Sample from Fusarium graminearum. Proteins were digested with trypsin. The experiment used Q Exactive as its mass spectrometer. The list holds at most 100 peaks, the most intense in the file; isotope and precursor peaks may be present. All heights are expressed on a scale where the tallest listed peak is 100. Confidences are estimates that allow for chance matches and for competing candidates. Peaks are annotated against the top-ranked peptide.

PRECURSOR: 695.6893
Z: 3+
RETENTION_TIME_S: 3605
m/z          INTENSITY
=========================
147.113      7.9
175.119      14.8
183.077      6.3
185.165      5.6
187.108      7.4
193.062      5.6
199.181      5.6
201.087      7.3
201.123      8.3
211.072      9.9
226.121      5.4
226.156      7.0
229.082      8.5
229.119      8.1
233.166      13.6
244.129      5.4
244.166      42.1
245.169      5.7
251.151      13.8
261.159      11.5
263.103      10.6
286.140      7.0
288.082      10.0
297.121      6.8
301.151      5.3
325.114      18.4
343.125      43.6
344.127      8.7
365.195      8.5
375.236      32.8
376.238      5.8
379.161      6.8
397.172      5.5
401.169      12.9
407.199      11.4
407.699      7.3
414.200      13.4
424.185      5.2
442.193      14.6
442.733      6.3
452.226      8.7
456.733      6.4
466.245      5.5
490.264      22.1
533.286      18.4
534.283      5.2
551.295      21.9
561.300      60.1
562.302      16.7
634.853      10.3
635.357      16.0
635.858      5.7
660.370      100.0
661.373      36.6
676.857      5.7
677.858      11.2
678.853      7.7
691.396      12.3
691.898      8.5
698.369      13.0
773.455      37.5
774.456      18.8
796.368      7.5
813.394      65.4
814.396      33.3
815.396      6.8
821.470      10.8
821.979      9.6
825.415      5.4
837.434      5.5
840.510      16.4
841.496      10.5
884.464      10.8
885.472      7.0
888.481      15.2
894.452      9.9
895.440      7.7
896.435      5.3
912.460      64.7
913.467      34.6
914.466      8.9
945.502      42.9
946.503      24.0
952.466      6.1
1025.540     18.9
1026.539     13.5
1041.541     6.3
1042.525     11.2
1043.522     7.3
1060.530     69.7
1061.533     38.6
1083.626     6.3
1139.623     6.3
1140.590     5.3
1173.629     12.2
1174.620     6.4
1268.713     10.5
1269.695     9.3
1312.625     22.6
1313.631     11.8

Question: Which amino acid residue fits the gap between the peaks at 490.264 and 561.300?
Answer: Observed 71.036, residue mass 71.037, matched to alanine (A).

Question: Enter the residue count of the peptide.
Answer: Length: 19 residues.

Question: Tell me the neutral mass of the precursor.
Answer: Using (m/z − 1.00728) × 3, the mass is 2084.046 Da.

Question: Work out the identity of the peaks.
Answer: 175.119 (y1); 187.108 (int(SV)); 201.123 (int(TV)); 229.119 (int(ID)); 251.151 (b2); 263.103 (int(FD)); 286.140 (int(IDG)); 288.082 (int(DGD)); 301.151 (int(NSV)); 365.195 (b3); 375.236 (y3); 376.238 (y3 13C); 401.169 (int(IDGD)); 407.199 (b7(2+)); 407.699 (b7(2+) 13C); 452.226 (b4); 456.733 (b8(2+)); 490.264 (y4); 533.286 (b5-18); 551.295 (b5); 561.300 (y5); 562.302 (y5 13C); 660.370 (y6); 661.373 (y6 13C); 698.369 (b6); 773.455 (y7); 774.456 (y7 13C); 796.368 (b7-17); 813.394 (b7); 814.396 (b7 13C); 815.396 (b7 13C2); 884.464 (a8); 885.472 (a8 13C); 888.481 (y8); 894.452 (b8-18); 895.440 (b8-17); 912.460 (b8); 913.467 (b8 13C); 914.466 (b8 13C2); 945.502 (y9); 946.503 (y9 13C); 1025.540 (b9); 1026.539 (b9 13C); 1042.525 (y10-18); 1043.522 (y10-18 13C); 1060.530 (y10); 1061.533 (y10 13C); 1312.625 (b12); 1313.631 (b12 13C)

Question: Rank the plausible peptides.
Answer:
- LHNSVFDVIDGDIVADTVR [0.99]

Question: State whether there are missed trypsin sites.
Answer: It has none.